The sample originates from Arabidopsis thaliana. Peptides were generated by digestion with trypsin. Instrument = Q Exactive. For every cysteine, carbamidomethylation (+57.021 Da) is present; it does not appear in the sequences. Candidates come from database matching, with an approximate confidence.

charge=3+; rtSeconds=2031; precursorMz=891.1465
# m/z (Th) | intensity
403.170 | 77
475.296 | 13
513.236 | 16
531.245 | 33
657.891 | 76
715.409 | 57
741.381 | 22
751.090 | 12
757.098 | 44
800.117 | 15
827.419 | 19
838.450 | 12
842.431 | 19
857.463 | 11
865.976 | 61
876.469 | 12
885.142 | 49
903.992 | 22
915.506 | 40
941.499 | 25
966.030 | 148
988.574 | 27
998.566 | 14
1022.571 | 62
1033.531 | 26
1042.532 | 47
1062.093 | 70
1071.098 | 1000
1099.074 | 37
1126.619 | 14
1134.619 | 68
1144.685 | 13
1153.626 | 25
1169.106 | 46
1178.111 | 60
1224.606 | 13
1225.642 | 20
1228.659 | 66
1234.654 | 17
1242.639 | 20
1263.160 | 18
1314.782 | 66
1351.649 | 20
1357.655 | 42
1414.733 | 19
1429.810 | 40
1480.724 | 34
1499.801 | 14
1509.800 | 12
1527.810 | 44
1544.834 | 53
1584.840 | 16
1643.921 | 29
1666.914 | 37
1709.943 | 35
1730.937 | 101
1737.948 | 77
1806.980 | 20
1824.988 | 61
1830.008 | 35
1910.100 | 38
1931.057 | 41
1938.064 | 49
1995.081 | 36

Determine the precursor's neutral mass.
(m/z − 1.00728) × 3 = 2670.418 Da.

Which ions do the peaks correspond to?
513.236 b5-H2O
531.245 b5
657.891 y13++
715.409 y14++
741.381 b7
800.117 y23+++
842.431 b8
857.463 y17-NH3++
865.976 y17++
885.142 precursor-H2O+++
915.506 y18++
941.499 b9
966.030 y19++
988.574 y10
1022.571 y20++
1033.531 b20-H2O++
1042.532 b20++
1062.093 y21-H2O++
1071.098 y21++
1099.074 b21++
1144.685 y11
1169.106 b23-H2O++
1178.111 b23++
1224.606 b12-H2O
1225.642 b24-H2O++
1234.654 b24++
1242.639 b12
1263.160 b25++
1314.782 y13
1357.655 b13
1429.810 y14
1527.810 y15-NH3
1544.834 y15
1643.921 y16
1730.937 y17
1830.008 y18
1931.057 y19

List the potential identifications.
#1 TGDEKPITVSVDDGIRPTTTLASLGK (prob. 99%)